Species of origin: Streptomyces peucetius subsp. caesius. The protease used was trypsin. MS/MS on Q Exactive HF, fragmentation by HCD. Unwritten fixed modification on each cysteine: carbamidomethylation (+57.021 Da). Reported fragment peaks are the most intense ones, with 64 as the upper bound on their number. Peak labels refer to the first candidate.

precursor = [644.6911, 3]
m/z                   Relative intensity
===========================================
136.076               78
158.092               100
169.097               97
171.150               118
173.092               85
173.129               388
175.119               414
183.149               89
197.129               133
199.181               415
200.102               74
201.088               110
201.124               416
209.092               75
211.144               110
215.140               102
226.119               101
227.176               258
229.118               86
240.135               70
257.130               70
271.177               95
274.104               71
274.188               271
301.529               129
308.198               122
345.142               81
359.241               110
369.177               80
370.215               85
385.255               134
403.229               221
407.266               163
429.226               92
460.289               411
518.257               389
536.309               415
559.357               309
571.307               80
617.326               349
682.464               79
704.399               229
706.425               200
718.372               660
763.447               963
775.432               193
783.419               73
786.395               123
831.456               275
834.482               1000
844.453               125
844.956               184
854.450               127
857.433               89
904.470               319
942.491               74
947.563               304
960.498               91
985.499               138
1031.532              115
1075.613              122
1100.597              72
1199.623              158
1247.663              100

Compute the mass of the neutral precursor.
Neutral mass: 1931.051 Da; formula: (m/z − 1.00728) × 3.

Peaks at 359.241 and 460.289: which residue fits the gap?
gap=101.048; residue=threonine (T); residue mass=101.048

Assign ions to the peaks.
y1-NH3 (158.092); internal AT (173.092); internal LS-CO (173.129); y1 (175.119); a2 (199.181); internal AQ (200.102); internal EA (201.088); internal LS (201.124); b2 (227.176); y2-NH3 (271.177); internal SGE (274.104); internal SGEA (345.142); y3 (359.241); y4 (460.289); y5 (559.357); b6 (571.307); y6 (706.425); y7 (763.447); b8 (786.395); y8 (834.482); y17-H2O²⁺ (844.453); y17-H2O²⁺ 13C (844.956); b9 (857.433); y9 (947.563); b10 (985.499); y10 (1075.613)

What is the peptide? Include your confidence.
ILSGEATNAQIAGFVTALR
Match probability: 0.99
Other candidates: nothing close

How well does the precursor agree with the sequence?
The computed m/z is 644.6898; the error is therefore +2.0 ppm.

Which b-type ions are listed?
b2, b6, b8, b9 and b10.

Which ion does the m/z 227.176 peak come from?
Peak m/z 227.176 -> b2: the first 2 residues (IL), charge 1+.

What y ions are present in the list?
y1, y3, y4, y5, y6, y7, y8, y9 and y10.